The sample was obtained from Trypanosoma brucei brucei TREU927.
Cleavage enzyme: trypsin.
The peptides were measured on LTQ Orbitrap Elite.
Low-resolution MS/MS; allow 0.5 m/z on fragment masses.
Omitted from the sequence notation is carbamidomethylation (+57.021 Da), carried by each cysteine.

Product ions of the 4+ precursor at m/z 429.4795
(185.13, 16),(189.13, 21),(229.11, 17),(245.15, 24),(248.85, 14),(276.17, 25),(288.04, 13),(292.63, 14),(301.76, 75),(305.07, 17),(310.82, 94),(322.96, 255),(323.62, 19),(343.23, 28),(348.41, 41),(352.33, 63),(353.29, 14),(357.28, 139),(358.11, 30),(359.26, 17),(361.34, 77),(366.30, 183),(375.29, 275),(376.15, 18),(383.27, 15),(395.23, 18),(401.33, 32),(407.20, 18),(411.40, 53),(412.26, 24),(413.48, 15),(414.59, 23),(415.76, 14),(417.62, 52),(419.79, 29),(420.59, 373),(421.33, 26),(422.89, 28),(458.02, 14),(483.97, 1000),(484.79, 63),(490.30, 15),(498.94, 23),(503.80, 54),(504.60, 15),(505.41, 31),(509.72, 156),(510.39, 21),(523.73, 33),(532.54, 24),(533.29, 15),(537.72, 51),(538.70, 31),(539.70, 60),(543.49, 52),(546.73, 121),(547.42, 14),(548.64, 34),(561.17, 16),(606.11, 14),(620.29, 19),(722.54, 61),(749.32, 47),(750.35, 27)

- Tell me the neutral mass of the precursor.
  Applying (m/z − 1.00728) × 4 yields 1713.889 Da.

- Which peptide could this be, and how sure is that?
  STRCDEPFILHLVK (prob. 99%)

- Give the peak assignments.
  189.13 = b2, 310.82 = b5++, 322.96 = y8+++, 366.30 = y9+++ or b6-H2O++, 375.29 = b6++, 483.97 = y8++, 505.41 = b4, 509.72 = y12+++, 722.54 = y6, 749.32 = b6, 750.35 = b6 isotope